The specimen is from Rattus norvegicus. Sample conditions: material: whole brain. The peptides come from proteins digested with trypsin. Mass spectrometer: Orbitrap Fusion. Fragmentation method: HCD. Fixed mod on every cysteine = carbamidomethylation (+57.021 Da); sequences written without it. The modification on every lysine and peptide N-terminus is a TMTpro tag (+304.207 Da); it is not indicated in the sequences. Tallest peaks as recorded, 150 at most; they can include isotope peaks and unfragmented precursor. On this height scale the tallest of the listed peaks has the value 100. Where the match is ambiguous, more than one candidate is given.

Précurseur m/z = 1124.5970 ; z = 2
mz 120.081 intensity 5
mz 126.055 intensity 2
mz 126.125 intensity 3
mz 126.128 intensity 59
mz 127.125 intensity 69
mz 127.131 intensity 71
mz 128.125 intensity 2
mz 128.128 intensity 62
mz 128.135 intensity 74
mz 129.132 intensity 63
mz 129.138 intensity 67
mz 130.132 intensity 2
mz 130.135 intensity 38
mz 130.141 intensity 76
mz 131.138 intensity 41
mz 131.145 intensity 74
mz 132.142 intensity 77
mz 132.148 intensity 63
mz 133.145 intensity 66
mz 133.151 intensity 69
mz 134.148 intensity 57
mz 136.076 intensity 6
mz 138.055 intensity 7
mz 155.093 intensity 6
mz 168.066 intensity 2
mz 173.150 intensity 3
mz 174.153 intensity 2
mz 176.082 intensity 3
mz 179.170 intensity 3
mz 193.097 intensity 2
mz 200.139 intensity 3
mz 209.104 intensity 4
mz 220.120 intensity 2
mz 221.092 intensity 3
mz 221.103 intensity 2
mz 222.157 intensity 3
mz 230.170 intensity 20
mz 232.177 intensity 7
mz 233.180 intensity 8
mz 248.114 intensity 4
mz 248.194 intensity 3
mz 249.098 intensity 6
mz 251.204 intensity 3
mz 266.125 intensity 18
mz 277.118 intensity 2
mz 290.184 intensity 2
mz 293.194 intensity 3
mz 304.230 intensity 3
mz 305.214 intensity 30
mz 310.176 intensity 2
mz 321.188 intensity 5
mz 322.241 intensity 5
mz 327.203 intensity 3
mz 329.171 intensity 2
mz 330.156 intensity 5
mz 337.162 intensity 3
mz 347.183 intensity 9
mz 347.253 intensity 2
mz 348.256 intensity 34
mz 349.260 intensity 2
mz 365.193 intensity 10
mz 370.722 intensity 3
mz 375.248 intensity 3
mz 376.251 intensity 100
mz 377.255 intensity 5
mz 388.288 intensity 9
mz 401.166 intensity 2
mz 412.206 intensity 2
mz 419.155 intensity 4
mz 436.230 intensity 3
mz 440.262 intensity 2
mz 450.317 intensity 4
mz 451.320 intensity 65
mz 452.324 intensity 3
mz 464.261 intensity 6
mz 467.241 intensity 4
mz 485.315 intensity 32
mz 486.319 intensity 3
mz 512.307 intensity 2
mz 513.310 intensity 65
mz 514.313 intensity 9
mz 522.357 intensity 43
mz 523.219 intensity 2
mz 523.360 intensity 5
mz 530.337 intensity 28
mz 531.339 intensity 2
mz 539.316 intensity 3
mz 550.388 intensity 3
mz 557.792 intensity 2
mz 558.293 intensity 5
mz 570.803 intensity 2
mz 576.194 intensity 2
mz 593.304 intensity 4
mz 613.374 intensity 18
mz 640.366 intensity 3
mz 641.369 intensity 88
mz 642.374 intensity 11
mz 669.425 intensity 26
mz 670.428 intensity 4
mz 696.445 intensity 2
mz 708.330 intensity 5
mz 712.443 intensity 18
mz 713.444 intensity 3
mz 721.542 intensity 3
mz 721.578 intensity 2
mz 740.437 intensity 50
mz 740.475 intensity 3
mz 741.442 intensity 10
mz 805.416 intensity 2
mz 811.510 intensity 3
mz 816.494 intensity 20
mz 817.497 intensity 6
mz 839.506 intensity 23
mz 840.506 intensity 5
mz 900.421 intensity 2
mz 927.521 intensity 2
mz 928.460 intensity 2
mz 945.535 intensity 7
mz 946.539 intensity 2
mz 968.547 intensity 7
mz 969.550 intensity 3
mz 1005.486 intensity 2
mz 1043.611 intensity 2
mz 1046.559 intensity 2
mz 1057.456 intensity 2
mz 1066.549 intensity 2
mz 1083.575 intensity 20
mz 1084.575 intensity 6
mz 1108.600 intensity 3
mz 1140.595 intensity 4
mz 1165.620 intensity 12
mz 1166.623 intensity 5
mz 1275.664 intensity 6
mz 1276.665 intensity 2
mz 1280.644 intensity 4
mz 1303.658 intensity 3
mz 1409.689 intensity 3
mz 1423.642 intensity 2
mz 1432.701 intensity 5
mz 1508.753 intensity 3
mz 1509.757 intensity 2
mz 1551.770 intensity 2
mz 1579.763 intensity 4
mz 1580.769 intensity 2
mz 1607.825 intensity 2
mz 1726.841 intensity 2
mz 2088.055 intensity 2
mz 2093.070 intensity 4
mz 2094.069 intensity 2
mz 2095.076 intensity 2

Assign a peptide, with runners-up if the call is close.
AHQVVEDGYEFFAK - 99%

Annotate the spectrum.
ion	m/z
F immonium	120.08
reporter	126.13
reporter	126.13
reporter	127.13
reporter	127.13
reporter	128.13
reporter	128.13
reporter	128.14
reporter	129.13
reporter	129.14
reporter	130.13
reporter	130.14
reporter	130.14
reporter	131.14
reporter	131.15
reporter	132.14
reporter	132.15
reporter	133.15
reporter	133.15
reporter	134.15
Y immonium	136.08
internal-GY-CO	193.10
internal-GY	221.09
internal-HQ	266.13
internal-EF	277.12
cleaved tag	305.21
internal-QVV	327.20
a1	348.26
a1 M+1	349.26
internal-HQV	365.19
b1	376.25
b1 M+1	377.26
internal-VEDG	401.17
y1	451.32
y1 M+1	452.32
internal-HQVV	464.26
a2	485.32
a2 M+1	486.32
b2	513.31
b2 M+1	514.31
y2	522.36
y2 M+1	523.36
b8²⁺	570.80
a3	613.37
b3	641.37
b3 M+1	642.37
y3	669.43
y3 M+1	670.43
a4	712.44
a4 M+1	713.44
b4	740.44
b4 M+1	741.44
a5	811.51
y4	816.49
y4 M+1	817.50
b5	839.51
b5 M+1	840.51
y5-H2O	927.52
y13-NH3²⁺	928.46
y5	945.54
y5 M+1	946.54
b6	968.55
b6 M+1	969.55
b7-NH3	1066.55
b7	1083.58
b7 M+1	1084.58
y6	1108.60
b8	1140.60
y7	1165.62
y7 M+1	1166.62
a9	1275.66
a9 M+1	1276.67
y8	1280.64
b9	1303.66
y9	1409.69
b10	1432.70
y10	1508.75
y10 M+1	1509.76
a11	1551.77
b11	1579.76
b11 M+1	1580.77
y11	1607.83
b12	1726.84

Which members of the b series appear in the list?
b1, b2, b3, b4, b5, b6, b7, b8, b9, b10, b11 and b12.

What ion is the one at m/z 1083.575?
m/z 1083.575, ion b7, the first 7 residues (AHQVVED), charge 1+.

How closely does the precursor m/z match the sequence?
Error in ppm: -1.2 (calculated m/z 1124.5983).